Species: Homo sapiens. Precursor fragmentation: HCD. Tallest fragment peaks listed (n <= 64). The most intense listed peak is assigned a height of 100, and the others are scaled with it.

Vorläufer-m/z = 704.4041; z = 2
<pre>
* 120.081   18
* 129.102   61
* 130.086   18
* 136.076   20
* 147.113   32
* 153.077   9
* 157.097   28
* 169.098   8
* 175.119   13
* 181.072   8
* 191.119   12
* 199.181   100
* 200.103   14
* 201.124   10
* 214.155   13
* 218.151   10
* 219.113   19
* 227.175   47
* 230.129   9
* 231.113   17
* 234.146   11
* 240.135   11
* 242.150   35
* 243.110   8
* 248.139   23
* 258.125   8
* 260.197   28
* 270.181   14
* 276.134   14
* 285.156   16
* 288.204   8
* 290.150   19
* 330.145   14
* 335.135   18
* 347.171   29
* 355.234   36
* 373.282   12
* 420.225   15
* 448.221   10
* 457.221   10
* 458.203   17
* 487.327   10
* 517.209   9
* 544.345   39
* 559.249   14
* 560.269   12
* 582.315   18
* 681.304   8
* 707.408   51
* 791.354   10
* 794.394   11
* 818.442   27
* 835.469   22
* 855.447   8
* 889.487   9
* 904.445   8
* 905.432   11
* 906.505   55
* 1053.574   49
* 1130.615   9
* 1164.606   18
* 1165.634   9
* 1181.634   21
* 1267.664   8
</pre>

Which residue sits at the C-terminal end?
Lysine, symbol K.

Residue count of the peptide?
It contains 12 residues.

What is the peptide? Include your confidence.
1) LLQFAQYGNILK (0.99)

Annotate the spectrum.
199.181 a2
129.102 y1-H2O
906.505 y8
707.408 y6
1053.574 y9
227.175 b2
544.345 y5
355.234 b3
242.150 internal LQ
147.113 y1
347.171 internal QFA
260.197 y2
818.442 y7-NH3
248.139 internal QF-CO
835.469 y7
1181.634 y10
136.076 imm Y
219.113 internal FA
335.135 internal YGN
1164.606 y10-NH3
130.086 y1-NH3
120.081 imm F
285.156 internal GNI
200.103 internal AQ
276.134 internal QF
214.155 internal LQ-CO
373.282 y3
191.119 internal FA-CO
448.221 internal YGNI
487.327 y4
889.487 y8-NH3

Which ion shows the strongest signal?
m/z 199.181 corresponds to a2, i.e. the first 2 residues (LL), charge 1+, minus CO.

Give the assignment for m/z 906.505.
The peak at m/z 906.505 is the ion y8, which here means the last 8 residues (AQYGNILK), charge 1+.